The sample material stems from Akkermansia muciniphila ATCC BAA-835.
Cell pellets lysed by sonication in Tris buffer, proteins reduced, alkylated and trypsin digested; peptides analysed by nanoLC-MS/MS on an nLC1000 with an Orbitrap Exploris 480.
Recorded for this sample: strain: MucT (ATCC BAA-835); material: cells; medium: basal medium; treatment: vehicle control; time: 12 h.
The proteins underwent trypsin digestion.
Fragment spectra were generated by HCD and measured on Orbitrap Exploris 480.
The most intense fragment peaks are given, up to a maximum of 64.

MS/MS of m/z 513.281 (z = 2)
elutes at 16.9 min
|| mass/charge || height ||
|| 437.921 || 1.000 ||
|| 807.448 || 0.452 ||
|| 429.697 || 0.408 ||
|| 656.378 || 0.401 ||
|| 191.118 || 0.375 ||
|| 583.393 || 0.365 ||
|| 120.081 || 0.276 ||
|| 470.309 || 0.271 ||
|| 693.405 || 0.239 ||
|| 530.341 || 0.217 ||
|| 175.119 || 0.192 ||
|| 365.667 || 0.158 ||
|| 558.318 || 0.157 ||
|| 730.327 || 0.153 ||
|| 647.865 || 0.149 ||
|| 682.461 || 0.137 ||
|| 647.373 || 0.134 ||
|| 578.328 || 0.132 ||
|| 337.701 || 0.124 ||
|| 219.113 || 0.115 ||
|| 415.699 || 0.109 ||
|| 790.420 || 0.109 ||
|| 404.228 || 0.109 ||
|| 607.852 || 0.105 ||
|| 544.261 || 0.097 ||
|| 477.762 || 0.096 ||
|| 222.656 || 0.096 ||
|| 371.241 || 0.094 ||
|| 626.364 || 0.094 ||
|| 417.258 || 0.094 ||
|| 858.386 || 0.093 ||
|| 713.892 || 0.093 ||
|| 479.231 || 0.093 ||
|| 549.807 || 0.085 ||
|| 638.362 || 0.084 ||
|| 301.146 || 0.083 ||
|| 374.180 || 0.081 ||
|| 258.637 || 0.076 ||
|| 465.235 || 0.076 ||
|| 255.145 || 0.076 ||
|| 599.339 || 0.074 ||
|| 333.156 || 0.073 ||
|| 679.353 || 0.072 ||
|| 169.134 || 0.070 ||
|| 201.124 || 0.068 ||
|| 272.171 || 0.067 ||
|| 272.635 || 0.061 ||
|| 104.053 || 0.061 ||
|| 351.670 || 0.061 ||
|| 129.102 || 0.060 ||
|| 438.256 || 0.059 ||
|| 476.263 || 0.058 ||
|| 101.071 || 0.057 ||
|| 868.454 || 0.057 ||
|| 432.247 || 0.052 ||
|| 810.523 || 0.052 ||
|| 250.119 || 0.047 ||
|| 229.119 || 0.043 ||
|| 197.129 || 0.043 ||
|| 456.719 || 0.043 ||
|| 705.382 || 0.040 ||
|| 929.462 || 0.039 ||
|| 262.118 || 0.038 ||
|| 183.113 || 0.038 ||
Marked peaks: y6 = 807.45 | a2 = 191.12 | imm. F = 120.08 | y5 = 693.41 | y4 = 530.34 | b2 = 219.11 | y6-NH3 = 790.42 | y6^2+ = 404.23 | y7^2+ = 477.76 | y3 = 417.26 | b3 = 333.16 | y1-H2O = 129.10
Proposed sequence: AFNYLNRK [99%]
Formula: C47H72N14O12
Backbone bonds with an ion: 5 of 7
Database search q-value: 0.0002
Measured neutral mass: 1024.547 Da
Residues whose order the peaks leave open: N6-K8
Apparently also in the isolation window: SRYHGEQVLVVPR (3+), giving y1 = 175.12 | y2 = 272.17 | y3 = 371.24 | y4 = 470.31 | b4 = 544.26 | y5 = 583.39 | y6 = 682.46 | b6 = 730.33 | y7 = 810.52 | b7 = 858.39